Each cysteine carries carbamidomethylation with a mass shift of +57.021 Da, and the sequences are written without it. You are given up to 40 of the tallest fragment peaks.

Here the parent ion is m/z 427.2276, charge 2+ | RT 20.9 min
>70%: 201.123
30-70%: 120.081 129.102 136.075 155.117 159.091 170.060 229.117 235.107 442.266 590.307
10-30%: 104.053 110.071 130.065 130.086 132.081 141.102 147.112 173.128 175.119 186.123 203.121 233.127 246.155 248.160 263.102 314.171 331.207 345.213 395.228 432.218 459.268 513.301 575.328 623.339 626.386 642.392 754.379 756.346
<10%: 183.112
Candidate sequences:
1) VMEVFTK - 99%
Modifications: none | Formula: C39H64N8O11S | Error: -1.0 ppm | Bonds covered: 5 of 6 | Order not shown by the fragments: E3-V4
Fragment matches: {"104.053": "imm(M)", "120.081": "imm(F)", "129.102": "y1-H2O", "130.086": "y1-NH3", "147.112": "y1", "203.121": "a2", "248.160": "y2", "395.228": "y3", "623.339": "y5", "754.379": "y6"}
Apparently also in the isolation window: DLLAPPTK, 2+, precursor 427.75. Ions: b2 229.117, y3 345.213, y4 442.266, y5 513.301, y6 626.386

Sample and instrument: Sampled organism(s): Arabidopsis thaliana. The enzyme used for digestion was trypsin. Fragment spectra were generated by HCD and measured on LTQ.